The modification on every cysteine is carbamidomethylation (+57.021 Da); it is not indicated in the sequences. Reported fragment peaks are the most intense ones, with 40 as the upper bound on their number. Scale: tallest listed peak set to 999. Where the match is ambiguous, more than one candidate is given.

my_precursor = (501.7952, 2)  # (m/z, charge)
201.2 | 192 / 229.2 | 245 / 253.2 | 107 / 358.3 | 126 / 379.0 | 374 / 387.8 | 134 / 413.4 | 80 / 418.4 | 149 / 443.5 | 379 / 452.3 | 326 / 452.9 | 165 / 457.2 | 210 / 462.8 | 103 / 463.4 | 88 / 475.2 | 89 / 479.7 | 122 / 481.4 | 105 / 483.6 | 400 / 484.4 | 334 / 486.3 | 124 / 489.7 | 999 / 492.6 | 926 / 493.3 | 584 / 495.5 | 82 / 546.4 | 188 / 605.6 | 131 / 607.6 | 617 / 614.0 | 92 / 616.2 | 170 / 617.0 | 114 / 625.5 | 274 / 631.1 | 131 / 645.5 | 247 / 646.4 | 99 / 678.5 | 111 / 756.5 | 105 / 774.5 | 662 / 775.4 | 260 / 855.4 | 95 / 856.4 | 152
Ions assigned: y4 at 418.4, y5 +K at 546.4, y6 +V at 645.5, y7 +E at 774.5, y7++ at 387.8, y8++ +E at 452.3, b2 +VE at 229.2, b4 +EV at 457.2, b8 at 856.4, y7-H2O at 756.5, a2 at 201.2, prec-H2O++ at 492.6, y6 13C at 646.4, y7 13C at 775.4
Plausible peptides:
* VEEVKGTIK (confident)
Chemical formula: C44H79N11O15; Mass error: +0.1 ppm; Explained intensity: 39%; Cleavages seen: 6 of 8

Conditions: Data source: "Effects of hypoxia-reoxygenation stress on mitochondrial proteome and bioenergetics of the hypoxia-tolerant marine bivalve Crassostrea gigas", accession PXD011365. The sample comes from Magallana gigas. The sample: material: gill mitochondria; extract: phosphoprotein-enriched mitochondrial proteins. Proteins were subjected to digestion with trypsin. Fragment tolerance: 0.5 m/z.